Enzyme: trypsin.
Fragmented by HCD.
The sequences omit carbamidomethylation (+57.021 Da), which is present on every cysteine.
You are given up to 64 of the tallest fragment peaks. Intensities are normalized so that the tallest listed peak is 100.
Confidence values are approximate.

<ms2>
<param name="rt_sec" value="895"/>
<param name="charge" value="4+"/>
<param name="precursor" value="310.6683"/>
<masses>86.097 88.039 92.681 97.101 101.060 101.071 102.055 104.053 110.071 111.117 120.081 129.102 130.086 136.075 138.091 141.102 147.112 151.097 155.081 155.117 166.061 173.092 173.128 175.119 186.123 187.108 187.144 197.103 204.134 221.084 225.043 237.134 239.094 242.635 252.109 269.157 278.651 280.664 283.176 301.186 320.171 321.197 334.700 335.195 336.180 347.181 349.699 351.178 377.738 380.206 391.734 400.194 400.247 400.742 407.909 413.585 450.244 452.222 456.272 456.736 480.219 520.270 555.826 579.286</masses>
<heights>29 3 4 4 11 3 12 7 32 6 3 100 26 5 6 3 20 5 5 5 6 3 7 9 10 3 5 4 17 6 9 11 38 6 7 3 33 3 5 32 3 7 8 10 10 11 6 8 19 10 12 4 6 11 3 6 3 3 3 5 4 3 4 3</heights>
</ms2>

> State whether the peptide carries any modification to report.
No reportable modification.

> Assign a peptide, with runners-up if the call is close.
TVHNVEMKPGK
Reliability: 99%

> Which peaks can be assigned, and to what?
m/z 147.112: y1
m/z 204.134: y2
m/z 301.186: y3
m/z 151.097: y3^2
m/z 280.664: y5^2
m/z 520.270: y9^2
m/z 347.181: y9^3
m/z 380.206: y10^3
m/z 452.222: b4
m/z 129.102: y1-H2O
m/z 130.086: y1-NH3
m/z 186.123: y2-H2O
m/z 187.108: y2-NH3
m/z 283.176: y3-H2O
m/z 336.180: y6-H2O^2
m/z 320.171: b3-H2O
m/z 173.128: a2
m/z 351.178: VHN internal
m/z 450.244: VHNV internal
m/z 480.219: HNVE internal
m/z 102.055: imm(E)
m/z 104.053: imm(M)
m/z 110.071: imm(H)

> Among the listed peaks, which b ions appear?
b4.